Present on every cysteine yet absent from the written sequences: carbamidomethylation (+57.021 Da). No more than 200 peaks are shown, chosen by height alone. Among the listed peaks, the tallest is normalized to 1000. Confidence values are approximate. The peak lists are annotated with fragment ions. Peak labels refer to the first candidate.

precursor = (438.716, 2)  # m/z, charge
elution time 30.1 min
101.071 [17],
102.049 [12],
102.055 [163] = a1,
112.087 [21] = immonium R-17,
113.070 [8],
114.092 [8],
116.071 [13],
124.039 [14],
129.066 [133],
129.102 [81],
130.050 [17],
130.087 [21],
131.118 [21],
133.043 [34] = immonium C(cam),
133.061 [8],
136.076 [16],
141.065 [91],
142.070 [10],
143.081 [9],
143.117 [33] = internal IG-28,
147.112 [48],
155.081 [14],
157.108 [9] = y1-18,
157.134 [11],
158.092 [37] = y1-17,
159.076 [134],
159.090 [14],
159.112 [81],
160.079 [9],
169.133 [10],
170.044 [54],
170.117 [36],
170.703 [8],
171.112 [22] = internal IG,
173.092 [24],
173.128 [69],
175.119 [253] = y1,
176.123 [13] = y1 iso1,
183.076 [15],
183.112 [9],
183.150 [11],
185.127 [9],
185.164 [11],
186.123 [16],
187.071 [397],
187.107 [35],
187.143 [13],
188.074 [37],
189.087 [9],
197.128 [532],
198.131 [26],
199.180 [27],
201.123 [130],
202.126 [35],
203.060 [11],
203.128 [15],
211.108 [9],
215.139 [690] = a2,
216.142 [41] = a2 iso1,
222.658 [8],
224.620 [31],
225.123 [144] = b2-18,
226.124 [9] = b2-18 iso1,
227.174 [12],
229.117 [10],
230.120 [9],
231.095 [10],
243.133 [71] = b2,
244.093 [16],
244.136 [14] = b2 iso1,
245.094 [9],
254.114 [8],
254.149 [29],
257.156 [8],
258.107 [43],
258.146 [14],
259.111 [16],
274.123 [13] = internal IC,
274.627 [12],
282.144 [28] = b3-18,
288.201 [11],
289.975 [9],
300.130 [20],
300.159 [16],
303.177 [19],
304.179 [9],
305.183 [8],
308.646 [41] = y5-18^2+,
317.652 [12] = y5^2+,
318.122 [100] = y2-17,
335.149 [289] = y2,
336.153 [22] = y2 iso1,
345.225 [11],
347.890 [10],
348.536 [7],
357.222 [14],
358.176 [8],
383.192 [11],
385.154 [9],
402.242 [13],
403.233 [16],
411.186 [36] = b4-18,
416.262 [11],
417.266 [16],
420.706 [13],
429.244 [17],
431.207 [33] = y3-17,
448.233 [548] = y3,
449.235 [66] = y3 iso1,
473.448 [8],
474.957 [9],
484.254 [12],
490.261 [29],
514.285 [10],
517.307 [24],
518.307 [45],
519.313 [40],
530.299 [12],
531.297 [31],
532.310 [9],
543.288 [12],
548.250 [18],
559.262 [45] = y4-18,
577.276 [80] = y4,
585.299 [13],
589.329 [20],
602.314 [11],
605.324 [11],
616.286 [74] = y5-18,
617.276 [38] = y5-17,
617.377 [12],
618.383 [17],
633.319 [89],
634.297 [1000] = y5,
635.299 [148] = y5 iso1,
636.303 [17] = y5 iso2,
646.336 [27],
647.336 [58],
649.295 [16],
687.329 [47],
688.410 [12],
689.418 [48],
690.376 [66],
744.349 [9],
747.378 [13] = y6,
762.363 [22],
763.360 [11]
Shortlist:
1) EIGEICR [99%]
Modifications: only the fixed ones
Molecular formula: C35H61N11O13S
Theoretical neutral mass: 875.4171 Da
Matched intensity: 54%
Bonds covered: 6 of 6
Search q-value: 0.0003
Neutral mass: 875.417 Da
Order not shown by the fragments: none
Probable co-eluting peptide: GEAVTAGLR (2+, m/z 437.24): b2 187.071, b3 258.107, y2 288.201, y3 345.225, y4 416.262, y5 517.307

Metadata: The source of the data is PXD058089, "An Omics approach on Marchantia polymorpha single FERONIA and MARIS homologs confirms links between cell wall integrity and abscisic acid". Species of origin: Marchantia polymorpha. The sample: run type: fraction series; material: thallus with rhizoids; pooled conditions: Tak-1, Tak-2, Mpfer-1, Mpmri-1; extract: strong cation exchange fractionation; fraction: SCX fraction 5. Peptides were produced with trypsin as the protease. Spectra from Q Exactive Plus, fragmentation method HCD.